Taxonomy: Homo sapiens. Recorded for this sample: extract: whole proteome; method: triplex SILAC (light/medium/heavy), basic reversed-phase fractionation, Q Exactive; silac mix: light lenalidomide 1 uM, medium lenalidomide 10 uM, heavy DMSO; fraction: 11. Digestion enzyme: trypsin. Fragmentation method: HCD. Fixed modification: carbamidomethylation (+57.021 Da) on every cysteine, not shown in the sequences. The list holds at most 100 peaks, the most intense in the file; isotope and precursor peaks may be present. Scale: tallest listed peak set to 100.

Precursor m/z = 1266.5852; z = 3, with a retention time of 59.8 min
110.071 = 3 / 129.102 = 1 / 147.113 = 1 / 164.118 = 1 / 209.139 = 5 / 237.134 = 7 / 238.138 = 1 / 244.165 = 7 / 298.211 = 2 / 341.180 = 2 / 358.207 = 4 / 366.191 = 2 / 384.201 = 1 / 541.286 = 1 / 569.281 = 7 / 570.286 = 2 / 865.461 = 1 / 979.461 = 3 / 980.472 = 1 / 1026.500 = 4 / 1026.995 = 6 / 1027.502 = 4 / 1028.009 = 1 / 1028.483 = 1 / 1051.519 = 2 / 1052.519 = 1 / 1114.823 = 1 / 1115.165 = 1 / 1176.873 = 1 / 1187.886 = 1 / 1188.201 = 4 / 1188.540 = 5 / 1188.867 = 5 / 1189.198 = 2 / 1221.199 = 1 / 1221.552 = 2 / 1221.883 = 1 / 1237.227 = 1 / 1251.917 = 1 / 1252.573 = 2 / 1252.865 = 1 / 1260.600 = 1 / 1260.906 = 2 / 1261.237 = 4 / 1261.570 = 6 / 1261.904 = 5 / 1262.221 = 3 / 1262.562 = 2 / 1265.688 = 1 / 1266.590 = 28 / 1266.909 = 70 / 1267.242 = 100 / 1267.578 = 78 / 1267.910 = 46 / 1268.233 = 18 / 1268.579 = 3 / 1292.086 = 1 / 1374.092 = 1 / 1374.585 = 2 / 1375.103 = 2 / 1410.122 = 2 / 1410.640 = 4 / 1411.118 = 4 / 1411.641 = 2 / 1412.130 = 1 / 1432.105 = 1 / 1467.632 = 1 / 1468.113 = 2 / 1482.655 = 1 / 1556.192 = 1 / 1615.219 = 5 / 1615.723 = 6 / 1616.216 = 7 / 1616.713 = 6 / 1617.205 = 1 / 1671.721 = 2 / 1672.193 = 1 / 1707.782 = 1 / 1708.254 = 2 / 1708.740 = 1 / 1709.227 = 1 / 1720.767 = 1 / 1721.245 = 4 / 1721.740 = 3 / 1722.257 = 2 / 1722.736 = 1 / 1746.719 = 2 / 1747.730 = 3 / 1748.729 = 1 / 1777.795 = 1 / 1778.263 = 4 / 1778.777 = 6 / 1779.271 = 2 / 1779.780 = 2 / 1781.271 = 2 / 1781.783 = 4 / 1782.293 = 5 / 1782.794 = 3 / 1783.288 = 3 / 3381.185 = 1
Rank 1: HVFGQPAKADQCYEDVRVSQTTWDSGFCAVNPK
Est. probability: 90%
Also possible: none found
Chemical formula: C165H245N47O53S2
Bond coverage: 11 of 32
Source protein: Coronin-1A (CORO1A, P31146)
Species: Homo sapiens
Residues the ladder does not order: H1-V2, G4-Q5, P6-K8, A9-D10, Q11-D15, V16-Q20, T21-D24, S25-V30
Assignments: 110.071: imm H; 129.102: y1-H2O; 147.113: y1; 209.139: a2; 237.134: b2; 238.138: b2 13C; 244.165: y2; 341.180: y3-NH3; 358.207: y3; 366.191: b3-H2O; 384.201: b3; 541.286: a5; 569.281: b5; 570.286: b5 13C; 865.461: b8; 979.461: y9; 980.472: y9 13C; 1026.500: y18^2; 1026.995: y18^2 13C; 1027.502: y18^2 13C2; 1028.009: y18^2 13C3; 1051.519: b10; 1052.519: b10 13C; 1221.552: y21-NH3^2; 1260.906: parent-NH3^3; 1261.237: parent-NH3^3 13C; 1261.570: parent-NH3^3 13C2; 1261.904: parent-NH3^3 13C3; 1374.092: y23^2; 1374.585: y23^2 13C; 1410.122: b24^2; 1482.655: y13; 1615.219: y28^2; 1615.723: y28^2 13C; 1616.216: y28^2 13C2; 1616.713: y28^2 13C3; 1707.782: y30^2; 1720.767: b30^2; 1746.719: b15; 1747.730: b15 13C; 1748.729: b15 13C2; 1777.795: b31^2